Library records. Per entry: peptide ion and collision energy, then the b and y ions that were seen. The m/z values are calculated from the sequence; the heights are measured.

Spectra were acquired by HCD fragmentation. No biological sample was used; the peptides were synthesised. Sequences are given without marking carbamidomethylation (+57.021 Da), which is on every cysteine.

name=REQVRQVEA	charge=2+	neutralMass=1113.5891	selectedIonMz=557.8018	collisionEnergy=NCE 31
ProductMz & I(rel) (%) & assignment \\
219.0975 & 8 & y2 \\
286.1510 & 11 & b2 \\
335.1932 & 36 & b5(2+) \\
399.2225 & 19 & b6(2+) \\
414.2096 & 11 & b3 \\
446.2245 & 3 & y4 \\
448.7567 & 11 & b7(2+) \\
513.2780 & 100 & b4 \\
602.3256 & 6 & y5 \\
669.3791 & 14 & b5 \\
701.3940 & 8 & y6 \\
829.4526 & 25 & y7 \\
958.4952 & 31 & y8 \\

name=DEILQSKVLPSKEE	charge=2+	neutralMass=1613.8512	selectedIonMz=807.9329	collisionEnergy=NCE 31
ProductMz & I(rel) (%) & assignment \\
148.0604 & 4 & y1 \\
245.0768 & 76 & b2 \\
277.1030 & 3 & y2 \\
358.1609 & 71 & b3 \\
405.1980 & 18 & y3 \\
471.2449 & 22 & b4 \\
492.2300 & 9 & y4 \\
572.8140 & 5 & y10(2+) \\
589.2828 & 100 & y5 \\
599.3035 & 9 & b5 \\
629.3561 & 16 & y11(2+) \\
685.8981 & 13 & y12(2+) \\
686.3356 & 6 & b6 \\
702.3668 & 26 & y6 \\
734.4063 & 23 & b13(2+) \\
750.4194 & 4 & y13(2+) \\
801.4352 & 9 & y7 \\
814.4305 & 5 & b7 \\
913.4989 & 29 & b8 \\
929.5302 & 8 & y8 \\
1016.5623 & 26 & y9 \\
1026.5830 & 45 & b9 \\
1144.6208 & 20 & y10 \\
1210.6677 & 3 & b11 \\
1257.7048 & 17 & y11 \\
1338.7627 & 3 & b12 \\
1370.7889 & 3 & y12 \\

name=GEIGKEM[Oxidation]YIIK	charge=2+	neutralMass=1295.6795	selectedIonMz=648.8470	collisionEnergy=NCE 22
ProductMz & I(rel) (%) & assignment \\
147.1128 & 22 & y1 \\
187.0713 & 11 & b2 \\
260.1969 & 23 & y2 \\
300.1554 & 8 & b3 \\
357.1768 & 5 & b4 \\
373.2809 & 4 & y3 \\
462.7102 & 4 & b8(2+) \\
470.7622 & 5 & y7(2+) \\
485.2718 & 3 & b5 \\
499.2730 & 34 & y8(2+) \\
519.2523 & 8 & b9(2+) \\
536.3442 & 3 & y4 \\
555.8150 & 100 & y9(2+) \\
575.7943 & 4 & b10(2+) \\
614.3144 & 6 & b6 \\
620.3363 & 4 & y10(2+) \\
683.3796 & 7 & y5 \\
761.3498 & 3 & b7 \\
812.4222 & 23 & y6 \\
924.4131 & 6 & b8 \\
940.5172 & 5 & y7 \\
997.5387 & 32 & y8 \\
1037.4972 & 27 & b9 \\
1110.6228 & 5 & y9 \\
1150.5813 & 24 & b10 \\

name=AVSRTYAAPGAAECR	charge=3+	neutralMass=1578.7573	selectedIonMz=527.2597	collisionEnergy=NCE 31
ProductMz & I(rel) (%) & assignment \\
171.1128 & 2 & b2 \\
175.1190 & 2 & y1 \\
335.1496 & 9 & y2 \\
339.6821 & 1 & b6(2+) \\
375.2007 & 2 & b7(2+) \\
380.6740 & 100 & y7(2+) \\
414.2459 & 1 & b4 \\
416.1925 & 3 & y8(2+) \\
464.1922 & 6 & y3 \\
487.7563 & 2 & b10(2+) \\
535.2293 & 14 & y4 \\
606.2664 & 12 & y5 \\
663.2879 & 42 & y6 \\
678.3569 & 4 & b6 \\
705.3331 & 7 & y13(2+) \\
749.3940 & 23 & b7 \\
760.3406 & 37 & y7 \\
820.4312 & 51 & b8 \\
831.3777 & 1 & y8 \\
974.5054 & 2 & b10 \\

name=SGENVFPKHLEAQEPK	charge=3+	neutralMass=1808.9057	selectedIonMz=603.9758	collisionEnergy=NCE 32
ProductMz & I(rel) (%) & assignment \\
145.0608 & 37 & b2 \\
147.1128 & 10 & y1 \\
244.1656 & 96 & y2 \\
274.1034 & 27 & b3 \\
388.1463 & 20 & b4 \\
407.7189 & 2 & y7(2+) \\
476.2484 & 35 & y8(2+) \\
487.2147 & 19 & b5 \\
498.7485 & 2 & b9(2+) \\
501.2667 & 4 & y4 \\
540.2958 & 19 & y9(2+) \\
555.2905 & 2 & b10(2+) \\
572.3038 & 20 & y5 \\
588.8222 & 90 & y10(2+) \\
619.8118 & 2 & b11(2+) \\
634.2831 & 3 & b6 \\
655.3304 & 2 & b12(2+) \\
662.3564 & 100 & y11(2+) \\
701.3464 & 27 & y6 \\
711.8906 & 23 & y12(2+) \\
719.3597 & 3 & b13(2+) \\
768.9121 & 33 & y13(2+) \\
783.8810 & 3 & b14(2+) \\
814.4305 & 25 & y7 \\
833.4334 & 9 & y14(2+) \\
861.9441 & 8 & y15(2+) \\
951.4894 & 30 & y8 \\
1079.5844 & 5 & y9 \\
1176.6372 & 14 & y10 \\
1323.7056 & 2 & y11 \\

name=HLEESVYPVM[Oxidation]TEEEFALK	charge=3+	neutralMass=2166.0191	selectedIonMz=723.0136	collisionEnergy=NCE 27
ProductMz & I(rel) (%) & assignment \\
147.1128 & 19 & y1 \\
251.1503 & 13 & b2 \\
260.1969 & 3 & y2 \\
331.2340 & 4 & y3 \\
429.7032 & 6 & b7(2+) \\
478.2296 & 14 & b8(2+) \\
478.3024 & 4 & y4 \\
596.2675 & 5 & b5 \\
655.3209 & 86 & y11(2+) \\
695.3359 & 60 & b6 \\
736.3876 & 8 & y6 \\
736.8525 & 21 & y12(2+) \\
858.3992 & 100 & b7 \\
865.4302 & 8 & y7 \\
966.4778 & 34 & y8 \\
1054.5204 & 35 & b9 \\
1113.5133 & 57 & y9 \\
1309.6344 & 22 & y11 \\

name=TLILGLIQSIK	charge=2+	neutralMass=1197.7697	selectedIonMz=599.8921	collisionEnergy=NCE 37
ProductMz & I(rel) (%) & assignment \\
147.1128 & 7 & y1 \\
215.1390 & 100 & b2 \\
260.1969 & 4 & y2 \\
328.2231 & 19 & b3 \\
347.2289 & 16 & y3 \\
475.2875 & 17 & y4 \\
498.3286 & 2 & b5 \\
588.3715 & 16 & y5 \\
701.4556 & 7 & y6 \\
758.4771 & 55 & y7 \\
871.5612 & 42 & y8 \\
984.6452 & 21 & y9 \\

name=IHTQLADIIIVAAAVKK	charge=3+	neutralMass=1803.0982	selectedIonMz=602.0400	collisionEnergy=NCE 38
ProductMz & I(rel) (%) & assignment \\
147.1128 & 71 & y1 \\
251.1503 & 54 & b2 \\
275.2078 & 35 & y2 \\
352.1979 & 14 & b3 \\
374.2762 & 13 & y3 \\
445.3133 & 13 & y4 \\
480.2565 & 22 & b4 \\
516.3504 & 19 & y5 \\
587.3875 & 49 & y6 \\
593.3406 & 24 & b5 \\
664.3777 & 6 & b6 \\
686.4559 & 50 & y7 \\
779.4046 & 100 & b7 \\
799.5400 & 37 & y8 \\
892.4887 & 61 & b8 \\
1005.5728 & 22 & b9 \\

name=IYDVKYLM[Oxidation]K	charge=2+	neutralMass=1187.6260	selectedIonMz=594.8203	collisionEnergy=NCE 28
ProductMz & I(rel) (%) & assignment \\
147.1128 & 32 & y1 \\
277.1547 & 28 & b2 \\
294.1482 & 12 & y2 \\
349.6989 & 3 & y5(2+) \\
392.1816 & 46 & b3 \\
399.2331 & 8 & y6(2+) \\
407.2323 & 12 & y3 \\
456.7466 & 31 & y7(2+) \\
491.2500 & 6 & b4 \\
538.2783 & 84 & y8(2+) \\
570.2956 & 25 & y4 \\
619.3450 & 8 & b5 \\
698.3906 & 38 & y5 \\
782.4083 & 10 & b6 \\
797.4590 & 31 & y6 \\
895.4924 & 9 & b7 \\
912.4859 & 100 & y7 \\
1042.5278 & 8 & b8 \\
1075.5492 & 40 & y8 \\

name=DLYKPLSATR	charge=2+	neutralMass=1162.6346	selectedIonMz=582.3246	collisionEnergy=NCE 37
ProductMz & I(rel) (%) & assignment \\
175.1190 & 5 & y1 \\
229.1183 & 11 & b2 \\
322.6899 & 3 & y6(2+) \\
347.2037 & 1 & y3 \\
386.7374 & 4 & y7(2+) \\
434.2358 & 5 & y4 \\
547.3198 & 5 & y5 \\
644.3726 & 100 & y6 \\
772.4676 & 13 & y7 \\
935.5309 & 8 & y8 \\

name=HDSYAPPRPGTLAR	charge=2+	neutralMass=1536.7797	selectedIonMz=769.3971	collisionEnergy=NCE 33
ProductMz & I(rel) (%) & assignment \\
175.1190 & 14 & y1 \\
253.0931 & 11 & b2 \\
340.1252 & 2 & b3 \\
482.7880 & 9 & y9(2+) \\
503.1885 & 4 & b4 \\
518.3065 & 2 & y10(2+) \\
574.2256 & 14 & b5 \\
599.8382 & 2 & y11(2+) \\
614.3621 & 6 & y6 \\
643.3542 & 100 & y12(2+) \\
671.2784 & 1 & b6 \\
682.3413 & 2 & b13(2+) \\
700.8677 & 5 & y13(2+) \\
924.4323 & 2 & b8 \\
964.5687 & 4 & y9 \\
1363.6753 & 5 & b13 \\

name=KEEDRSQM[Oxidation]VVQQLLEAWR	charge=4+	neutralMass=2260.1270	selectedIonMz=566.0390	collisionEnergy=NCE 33
ProductMz & I(rel) (%) & assignment \\
175.1190 & 14 & y1 \\
337.6847 & 6 & y5(2+) \\
340.8187 & 5 & b8(3+) \\
361.1983 & 9 & y2 \\
373.8415 & 3 & b9(3+) \\
406.8643 & 6 & b10(3+) \\
432.2354 & 35 & y3 \\
437.2067 & 5 & b7(2+) \\
449.5505 & 8 & b11(3+) \\
492.2367 & 5 & b12(3+) \\
502.2144 & 5 & b4 \\
510.7244 & 24 & b8(2+) \\
529.9313 & 2 & b13(3+) \\
560.2586 & 63 & b9(2+) \\
561.2780 & 91 & y4 \\
609.7928 & 75 & b10(2+) \\
673.8221 & 59 & b11(2+) \\
674.3621 & 100 & y5 \\
737.8514 & 55 & b12(2+) \\
745.3475 & 2 & b6 \\
787.4461 & 17 & y6 \\
794.3934 & 11 & b13(2+) \\
915.5047 & 5 & y7 \\
1119.5099 & 1 & b9 \\
1218.5784 & 2 & b10 \\

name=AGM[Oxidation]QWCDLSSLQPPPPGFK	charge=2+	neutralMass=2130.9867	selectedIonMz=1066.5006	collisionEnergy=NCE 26
ProductMz & I(rel) (%) & assignment \\
276.1013 & 4 & b3 \\
404.1598 & 6 & b4 \\
448.2554 & 5 & y4 \\
545.3082 & 12 & y5 \\
590.2391 & 9 & b5 \\
642.3610 & 14 & y6 \\
739.4138 & 100 & y7 \\
750.2698 & 4 & b6 \\
865.2968 & 4 & b7 \\
867.4723 & 8 & y8 \\
928.9536 & 2 & y16(2+) \\
978.3808 & 8 & b8 \\
980.5564 & 3 & y9 \\
1065.4128 & 5 & b9 \\
1152.4448 & 1 & b10 \\
1154.6205 & 15 & y11 \\
1265.5289 & 4 & b11 \\
1267.7045 & 3 & y12 \\
1382.7314 & 4 & y13 \\
1393.5875 & 14 & b12 \\
1542.7621 & 7 & y14 \\
1728.8414 & 1 & y15 \\

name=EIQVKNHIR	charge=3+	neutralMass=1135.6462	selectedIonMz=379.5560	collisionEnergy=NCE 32
ProductMz & I(rel) (%) & assignment \\
175.1190 & 64 & y1 \\
213.1346 & 12 & y3(2+) \\
243.1339 & 3 & b2 \\
270.1561 & 8 & y4(2+) \\
288.2030 & 42 & y2 \\
334.2036 & 39 & y5(2+) \\
383.7378 & 26 & y6(2+) \\
425.2619 & 54 & y3 \\
447.7670 & 4 & y7(2+) \\
539.3049 & 100 & y4 \\
667.3998 & 68 & y5 \\
766.4683 & 9 & y6 \\